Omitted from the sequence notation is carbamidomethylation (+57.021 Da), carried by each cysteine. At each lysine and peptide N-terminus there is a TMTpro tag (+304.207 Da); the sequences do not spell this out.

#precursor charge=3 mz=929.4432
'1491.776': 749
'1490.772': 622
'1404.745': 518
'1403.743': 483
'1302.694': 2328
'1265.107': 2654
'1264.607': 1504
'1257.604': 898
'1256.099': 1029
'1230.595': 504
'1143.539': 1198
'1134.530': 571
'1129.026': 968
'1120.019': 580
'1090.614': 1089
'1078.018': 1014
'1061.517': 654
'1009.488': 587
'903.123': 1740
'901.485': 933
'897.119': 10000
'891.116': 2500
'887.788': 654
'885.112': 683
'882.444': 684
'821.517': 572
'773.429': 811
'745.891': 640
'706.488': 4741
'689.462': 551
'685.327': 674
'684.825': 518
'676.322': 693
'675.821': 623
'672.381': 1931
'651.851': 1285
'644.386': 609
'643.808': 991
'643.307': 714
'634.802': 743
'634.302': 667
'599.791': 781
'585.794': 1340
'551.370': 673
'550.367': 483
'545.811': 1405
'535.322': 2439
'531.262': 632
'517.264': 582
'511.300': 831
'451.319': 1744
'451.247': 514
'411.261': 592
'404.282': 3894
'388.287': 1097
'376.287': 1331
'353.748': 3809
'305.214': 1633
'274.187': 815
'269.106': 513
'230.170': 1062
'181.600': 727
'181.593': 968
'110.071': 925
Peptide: VMHTQCHSTPDS(+79.97)AEDVRK
Est. probability: 99%
Alternatives: none in contention
Molecular formula: C100[13C]14H187N30[15N]4O40PS2 | Calculated monoisotopic mass: 2785.3174 Da | Precursor mass error: -3.5 ppm | Share of listed intensity explained: 56% | Bond coverage: 12 of 17 | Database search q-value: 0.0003 | Protein match: Alpha-2-HS-glycoprotein (Ahsg, P29699) | Protein positions: 127-144 | Species: Mus musculus
Peak identities:
mz,ion
110.071,H immonium
269.106,internal-MH
305.214,intact tag
353.748,y3++
376.287,a1+
404.282,b1+
411.261,y4++
451.247,b5++
451.319,y1+
511.300,y6++
531.262,b6++
535.322,b2+
545.811,y7-H3PO4++
585.794,y7-H2O++
599.791,b7++
634.302,b8-H2O++
634.802,b8-H2O++ M+1
643.307,b8++
643.808,b8++ M+1
644.386,a3+
651.851,y9-H3PO4++
672.381,b3+
684.825,b9-H2O++
685.327,b9-H2O++ M+1
689.462,y3-NH3+
706.488,y3+
745.891,y11-H3PO4++
773.429,b4+
821.517,y4+
901.485,b5+
1061.517,b6+
1090.614,y7-H3PO4+
1302.694,y9-H3PO4+
1403.743,y10-H3PO4+
1404.745,y10-H3PO4+ M+1
1490.772,y11-H3PO4+
1491.776,y11-H3PO4+ M+1

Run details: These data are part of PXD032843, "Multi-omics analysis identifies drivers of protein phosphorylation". The sample comes from Mus musculus. Recorded for this sample: strain: Collaborative Cross strains (mixed in multiplex); material: heart; treatment: fasted 6 hours; extract: Fe-NTA phosphopeptide enrichment; multiplexed samples: male and female mice of 58 Collaborative Cross strains plus pooled reference. The digestion used trypsin. Fragment ions were generated by HCD.